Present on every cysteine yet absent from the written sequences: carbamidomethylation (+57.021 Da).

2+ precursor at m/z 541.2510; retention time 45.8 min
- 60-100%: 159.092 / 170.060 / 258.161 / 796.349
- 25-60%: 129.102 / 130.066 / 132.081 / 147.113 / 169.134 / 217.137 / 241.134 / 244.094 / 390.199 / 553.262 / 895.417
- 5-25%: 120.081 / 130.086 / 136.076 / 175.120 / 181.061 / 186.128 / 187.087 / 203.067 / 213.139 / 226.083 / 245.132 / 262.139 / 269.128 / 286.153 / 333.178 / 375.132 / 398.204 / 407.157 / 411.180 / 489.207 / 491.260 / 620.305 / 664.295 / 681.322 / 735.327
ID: WVDQYGADK
Confidence: almost certain, 99%
Theoretical neutral mass: 1080.4876 Da | Precursor error: -0.2 ppm | Cleavages seen: 8 of 8 | Protein match: Trifunctional enzyme subunit alpha, mitochondrial (692820, Q2F686) | Protein's organism: Bombyx mori | Order taken from the database: none
What each peak is: 129.102: y1-H2O | 130.086: y1-NH3 | 136.076: imm. Y | 147.113: y1 | 159.092: imm. W | 187.087: y4-NH3(2+) | 244.094: int DQ | 258.161: a2 | 262.139: y2 | 286.153: b2 | 333.178: y3 | 390.199: y4 | 407.157: int DQY | 553.262: y5 | 664.295: y6-NH3 | 681.322: y6 | 796.349: y7 | 895.417: y8
Probable co-eluting peptide: SWHVVM(+15.99)QDESTQR, charge 3, m/z 540.25; its peaks: 175.120: y1 | 411.180: b3 | 491.260: y4 | 620.305: y5 | 735.327: y6

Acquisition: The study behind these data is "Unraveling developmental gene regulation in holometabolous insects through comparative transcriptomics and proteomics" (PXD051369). Sample from Bombyx mori. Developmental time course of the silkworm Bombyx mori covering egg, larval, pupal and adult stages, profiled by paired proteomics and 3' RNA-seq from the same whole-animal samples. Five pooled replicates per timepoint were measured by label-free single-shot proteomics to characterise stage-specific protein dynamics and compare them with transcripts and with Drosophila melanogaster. The digestion used trypsin. Data were collected with HCD fragmentation on Orbitrap Exploris 480.